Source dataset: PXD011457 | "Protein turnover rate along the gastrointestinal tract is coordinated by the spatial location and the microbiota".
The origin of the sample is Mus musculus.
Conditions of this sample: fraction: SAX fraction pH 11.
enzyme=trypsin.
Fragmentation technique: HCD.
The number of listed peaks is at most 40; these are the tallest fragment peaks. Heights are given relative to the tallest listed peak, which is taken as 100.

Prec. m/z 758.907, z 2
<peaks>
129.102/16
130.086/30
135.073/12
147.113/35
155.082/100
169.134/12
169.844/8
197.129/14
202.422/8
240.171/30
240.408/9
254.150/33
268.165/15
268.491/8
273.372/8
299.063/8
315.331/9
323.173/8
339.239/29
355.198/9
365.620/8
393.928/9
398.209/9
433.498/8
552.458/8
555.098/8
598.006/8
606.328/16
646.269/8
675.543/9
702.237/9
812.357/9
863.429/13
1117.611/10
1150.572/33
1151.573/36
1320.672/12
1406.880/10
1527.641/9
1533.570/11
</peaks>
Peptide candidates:
- VPGISSIEQGMTGLK | 0.90
Modified residues: none | Elemental formula: C65H113N17O22S | Calculated mass: 1515.7967 Da | Intensity explained: 43% | Backbone bonds with an ion: 6 of 14 | Precursor neutral mass: 1515.799 Da | Order taken from the database: V1-P2, S5-I7, E8-Q9, G10-L14
Interpreted peaks: 1151.573 = y11 iso1 | 147.113 = y1 | 254.150 = b3 | 1150.572 = y11 | 130.086 = y1-NH3 | 606.328 = y6 | 129.102 = y1-H2O | 268.165 = int. PGI | 197.129 = b2 | 863.429 = y8 | 169.134 = a2 | 1320.672 = y13 | 355.198 = int. PGIS